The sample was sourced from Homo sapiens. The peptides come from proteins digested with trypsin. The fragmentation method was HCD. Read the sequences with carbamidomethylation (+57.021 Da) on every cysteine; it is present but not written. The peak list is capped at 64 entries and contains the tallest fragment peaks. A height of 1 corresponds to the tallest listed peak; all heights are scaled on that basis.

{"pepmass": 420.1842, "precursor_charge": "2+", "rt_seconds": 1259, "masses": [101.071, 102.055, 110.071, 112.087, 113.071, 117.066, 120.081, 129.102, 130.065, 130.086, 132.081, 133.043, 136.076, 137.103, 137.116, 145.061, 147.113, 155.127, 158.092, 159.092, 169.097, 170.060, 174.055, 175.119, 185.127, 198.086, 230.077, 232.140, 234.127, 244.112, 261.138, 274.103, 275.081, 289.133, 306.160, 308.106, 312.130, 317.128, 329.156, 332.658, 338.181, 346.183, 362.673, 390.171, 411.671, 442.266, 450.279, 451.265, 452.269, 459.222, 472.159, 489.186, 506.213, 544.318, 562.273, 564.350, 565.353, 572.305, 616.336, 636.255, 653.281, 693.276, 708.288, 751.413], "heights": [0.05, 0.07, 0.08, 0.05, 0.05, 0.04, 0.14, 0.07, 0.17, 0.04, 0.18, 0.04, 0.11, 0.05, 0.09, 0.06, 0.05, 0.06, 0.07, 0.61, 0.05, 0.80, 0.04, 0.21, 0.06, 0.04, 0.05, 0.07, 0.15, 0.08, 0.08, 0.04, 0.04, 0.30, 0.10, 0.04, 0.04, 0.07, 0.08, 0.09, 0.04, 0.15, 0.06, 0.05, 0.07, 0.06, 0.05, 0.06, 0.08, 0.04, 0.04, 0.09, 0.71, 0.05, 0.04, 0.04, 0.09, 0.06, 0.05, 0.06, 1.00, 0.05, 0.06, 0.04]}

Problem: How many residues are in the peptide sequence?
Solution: Length: 6 residues.

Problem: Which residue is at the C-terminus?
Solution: R (arginine).

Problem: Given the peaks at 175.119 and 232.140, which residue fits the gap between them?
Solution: The spacing comes out at 57.021. That corresponds to glycine (G), residue mass 57.021.

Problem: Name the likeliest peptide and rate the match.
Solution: WFCNGR
Confidence: very high

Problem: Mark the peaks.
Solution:
175.119: y1
232.140: y2
346.183: y3
506.213: y4
653.281: y5
158.092: y1-NH3
329.156: y3-NH3
489.186: y4-NH3
636.255: y5-NH3
306.160: a2
411.671: precursor-NH3++
275.081: int CN
308.106: int FC
112.087: immonium R-NH3
120.081: immonium F
133.043: immonium C(cam)
159.092: immonium W

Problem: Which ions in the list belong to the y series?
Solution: y1, y2, y3, y4 and y5.